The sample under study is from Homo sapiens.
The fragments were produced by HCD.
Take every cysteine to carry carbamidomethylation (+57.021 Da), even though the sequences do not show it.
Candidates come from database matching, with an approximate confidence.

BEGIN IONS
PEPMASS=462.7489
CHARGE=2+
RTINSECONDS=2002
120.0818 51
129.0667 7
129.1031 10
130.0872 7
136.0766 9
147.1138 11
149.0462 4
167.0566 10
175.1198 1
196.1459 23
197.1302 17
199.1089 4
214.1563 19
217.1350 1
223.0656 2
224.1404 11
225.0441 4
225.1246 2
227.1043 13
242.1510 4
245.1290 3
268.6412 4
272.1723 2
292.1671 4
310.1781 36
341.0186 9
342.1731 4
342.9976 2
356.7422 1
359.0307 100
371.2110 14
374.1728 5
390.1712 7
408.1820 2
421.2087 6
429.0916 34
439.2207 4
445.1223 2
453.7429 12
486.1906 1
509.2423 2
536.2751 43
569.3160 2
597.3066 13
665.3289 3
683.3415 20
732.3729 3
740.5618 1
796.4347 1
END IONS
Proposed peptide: QIFPEYK [secure, 99%]
PTMs: none
Molecular formula: C45H65N9O12
Error: +8.6 ppm
Explained intensity: 58%
From protein: Probable serine carboxypeptidase CPVL (CPVL, Q9H3G5)
Residues: 188-194
Observed mass: 923.483 Da
Residues whose order the peaks leave open: none
Assignments: 120.0818 imm. F, 129.1031 y1-18, 130.0872 y1-17, 136.0766 imm. Y, 147.1138 y1, 199.1089 int. PE-28, 214.1563 a2, 217.1350 int. FP-28, 224.1404 b2-18, 225.1246 b2-17, 227.1043 int. PE, 242.1510 b2, 245.1290 int. FP, 268.6412 y4(2+), 292.1671 y2-18, 310.1781 y2, 342.1731 y5(2+), 371.2110 b3-18, 374.1728 int. FPE, 390.1712 int. PEY, 421.2087 y3-18, 439.2207 y3, 453.7429 parent-18(2+), 536.2751 y4, 597.3066 b5-18, 665.3289 y5-18, 683.3415 y5, 796.4347 y6